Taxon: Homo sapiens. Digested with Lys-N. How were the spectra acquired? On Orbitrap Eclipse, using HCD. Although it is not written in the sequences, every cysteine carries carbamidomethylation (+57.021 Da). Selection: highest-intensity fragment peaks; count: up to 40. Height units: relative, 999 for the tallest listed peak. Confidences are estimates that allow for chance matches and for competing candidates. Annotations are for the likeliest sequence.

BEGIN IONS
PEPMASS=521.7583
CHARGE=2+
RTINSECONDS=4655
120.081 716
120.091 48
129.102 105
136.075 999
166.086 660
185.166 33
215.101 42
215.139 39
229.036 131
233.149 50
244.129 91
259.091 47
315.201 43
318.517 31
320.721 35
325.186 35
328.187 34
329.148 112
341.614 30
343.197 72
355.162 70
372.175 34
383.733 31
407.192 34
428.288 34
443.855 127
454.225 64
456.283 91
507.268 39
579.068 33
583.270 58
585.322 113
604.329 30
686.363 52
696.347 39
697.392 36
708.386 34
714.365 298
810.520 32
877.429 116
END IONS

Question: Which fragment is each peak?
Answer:
* 120.081 = Imm-F
* 136.075 = Imm-Y
* 166.086 = y1
* 215.101 = internal DV
* 244.129 = b2
* 259.091 = internal EE
* 315.201 = a3
* 325.186 = b3-H2O
* 328.187 = internal DVI
* 329.148 = y2
* 343.197 = b3
* 372.175 = internal IEE
* 428.288 = a4
* 456.283 = b4
* 585.322 = b5
* 714.365 = b6
* 877.429 = b7

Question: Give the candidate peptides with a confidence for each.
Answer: KDVIEEYF
Certainty: confident, 99%
Alternative assignments: none

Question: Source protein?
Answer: Small ribosomal subunit protein eS12 (RPS12, P25398), residues 121 to 128.

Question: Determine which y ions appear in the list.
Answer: y1 and y2.

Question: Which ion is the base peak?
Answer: The peak at m/z 136.075 is Imm-Y: the immonium ion of tyrosine.

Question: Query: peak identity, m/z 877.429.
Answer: Identity of m/z 877.429: b7 - the first 7 residues (KDVIEEY), charge 1+.